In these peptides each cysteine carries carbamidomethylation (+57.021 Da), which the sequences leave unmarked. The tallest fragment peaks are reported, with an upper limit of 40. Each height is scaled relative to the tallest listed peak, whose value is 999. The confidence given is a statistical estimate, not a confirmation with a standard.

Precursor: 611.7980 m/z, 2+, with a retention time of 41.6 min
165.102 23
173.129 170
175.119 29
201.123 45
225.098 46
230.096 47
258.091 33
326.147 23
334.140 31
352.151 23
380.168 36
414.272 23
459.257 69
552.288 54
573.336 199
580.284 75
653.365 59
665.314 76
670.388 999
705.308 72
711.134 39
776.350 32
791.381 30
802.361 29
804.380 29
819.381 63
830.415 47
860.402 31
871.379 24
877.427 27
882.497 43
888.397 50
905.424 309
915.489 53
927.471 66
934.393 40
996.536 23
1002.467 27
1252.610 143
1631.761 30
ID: FCSQIQPNTK
Match confidence: 60%
Other contenders: none of these, probability 40%
Precursor neutral mass: 1221.581 Da
Annotated peaks:
165.102 23 unknown
173.129 170 unknown
175.119 29 unknown
201.123 45 unknown
225.098 46 unknown
230.096 47 unknown
258.091 33 unknown
326.147 23 unknown
334.140 31 unknown
352.151 23 unknown
380.168 36 unknown
414.272 23 unknown
459.257 69 y4
552.288 54 unknown
573.336 199 unknown
580.284 75 unknown
653.365 59 unknown
665.314 76 unknown
670.388 999 unknown
705.308 72 unknown
711.134 39 unknown
776.350 32 unknown
791.381 30 unknown
802.361 29 unknown
804.380 29 unknown
819.381 63 unknown
830.415 47 unknown
860.402 31 unknown
871.379 24 unknown
877.427 27 unknown
882.497 43 unknown
888.397 50 unknown
905.424 309 unknown
915.489 53 y8
927.471 66 unknown
934.393 40 unknown
996.536 23 unknown
1002.467 27 unknown
1252.610 143 unknown
1631.761 30 unknown

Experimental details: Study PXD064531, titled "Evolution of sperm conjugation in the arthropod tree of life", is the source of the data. Experimental condition: organism: Cuerna striata; material: spermatostyles (pooled from several males); extract: SDS-PAGE gel slice, in-gel tryptic digest; fraction: gel slice 4. The sample was digested using trypsin. Measured on Orbitrap Fusion Lumos.